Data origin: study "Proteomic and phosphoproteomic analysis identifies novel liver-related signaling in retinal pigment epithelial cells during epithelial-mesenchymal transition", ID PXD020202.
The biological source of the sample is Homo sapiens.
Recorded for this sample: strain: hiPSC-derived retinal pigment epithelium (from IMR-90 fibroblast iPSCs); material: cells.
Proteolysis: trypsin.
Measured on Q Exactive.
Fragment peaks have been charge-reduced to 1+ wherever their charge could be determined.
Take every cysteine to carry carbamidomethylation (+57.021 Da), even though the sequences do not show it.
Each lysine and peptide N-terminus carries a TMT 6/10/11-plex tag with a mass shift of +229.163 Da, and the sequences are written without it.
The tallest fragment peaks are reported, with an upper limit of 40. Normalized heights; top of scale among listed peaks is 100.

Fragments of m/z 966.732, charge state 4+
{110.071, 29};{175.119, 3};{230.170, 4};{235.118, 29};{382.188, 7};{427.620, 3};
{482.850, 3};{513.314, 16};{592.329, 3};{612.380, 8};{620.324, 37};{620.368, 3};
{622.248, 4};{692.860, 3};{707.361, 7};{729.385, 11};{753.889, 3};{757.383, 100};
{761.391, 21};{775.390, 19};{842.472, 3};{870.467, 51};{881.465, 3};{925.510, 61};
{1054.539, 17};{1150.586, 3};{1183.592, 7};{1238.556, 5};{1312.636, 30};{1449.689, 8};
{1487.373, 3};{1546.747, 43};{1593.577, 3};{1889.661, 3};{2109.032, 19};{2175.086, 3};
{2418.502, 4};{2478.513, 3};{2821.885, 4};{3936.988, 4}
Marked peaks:
175.119	y1
513.314	y4
612.380	y5
925.510	y8
1183.592	y10
1312.636	y11
1449.689	y12
1546.747	y13
620.324	b4
757.383	b5
870.467	b6
775.390	b12++
881.465	b14++
1150.586	b9-H2O
592.329	a4
729.385	a5
842.472	a6
235.118	internal PH
382.188	internal PFH
622.248	internal PHEEE
110.071	imm H
230.170	cleaved tag
Top hit: FGGEHIPNSPFHVLACDPLPHEEEPSEVPQLR
How sure: probable
Modified residues: only the fixed ones; Chemical formula: C170[13C]4H260N45[15N]O52S; Theoretical neutral mass: 3862.8940 Da; Matched intensity: 81%; Taxon: Homo sapiens; Neutral mass: 3862.899 Da; Order taken from the database: F1-E4, P7-H12, V13-L14, A15-L19, P25-E27, P29-L31